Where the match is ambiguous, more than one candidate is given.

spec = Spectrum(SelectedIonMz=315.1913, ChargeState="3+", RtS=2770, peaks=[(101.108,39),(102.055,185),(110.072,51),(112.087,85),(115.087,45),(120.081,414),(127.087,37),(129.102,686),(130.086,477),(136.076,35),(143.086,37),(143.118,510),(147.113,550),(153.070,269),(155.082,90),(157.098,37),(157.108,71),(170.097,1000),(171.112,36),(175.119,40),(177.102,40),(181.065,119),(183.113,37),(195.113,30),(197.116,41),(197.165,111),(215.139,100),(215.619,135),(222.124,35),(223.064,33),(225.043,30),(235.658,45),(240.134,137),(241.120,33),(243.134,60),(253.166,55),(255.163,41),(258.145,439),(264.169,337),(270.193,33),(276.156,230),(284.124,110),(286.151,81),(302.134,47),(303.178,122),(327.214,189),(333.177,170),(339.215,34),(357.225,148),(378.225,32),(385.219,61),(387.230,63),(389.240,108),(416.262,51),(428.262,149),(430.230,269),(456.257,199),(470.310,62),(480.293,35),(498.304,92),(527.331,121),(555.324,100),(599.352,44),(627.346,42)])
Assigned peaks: 147.113 [y(1)], 276.156 [y(2)], 389.240 [y(3)], 387.230 [y(6)++], 171.112 [b(2)], 327.214 [b(3)], 456.257 [b(4)], 555.324 [b(5)], 129.102 [y(1)-H2O], 130.086 [y(1)-NH3], 258.145 [y(2)-H2O], 378.225 [y(6)-H2O++], 143.118 [a(2)], 428.262 [a(4)], 527.331 [a(5)], 385.219 [REV internal], 498.304 [LREV internal], 101.108 [immonium K], 102.055 [immonium E], 112.087 [immonium R-NH3]
Candidates, best first: {"GLREVIEK": "99%"}
Molecular formula: C41H74N12O13
Mass error: +2.4 ppm
Matched intensity: 48%
Bonds covered: 6 of 7
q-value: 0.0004
Protein: Phospholipid transfer protein (PLTP, F7CR03)
Residues: 518-525
Taxon: Equus caballus
Neutral mass: 942.552 Da
Order taken from the database: G1-L2

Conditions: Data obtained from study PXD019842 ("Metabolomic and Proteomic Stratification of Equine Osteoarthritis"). Sample origin: Equus caballus. Recorded for this sample: material: synovial fluid; extract: ProteoMiner depleted. Proteins were subjected to digestion with trypsin. The experiment used Q Exactive as its mass spectrometer.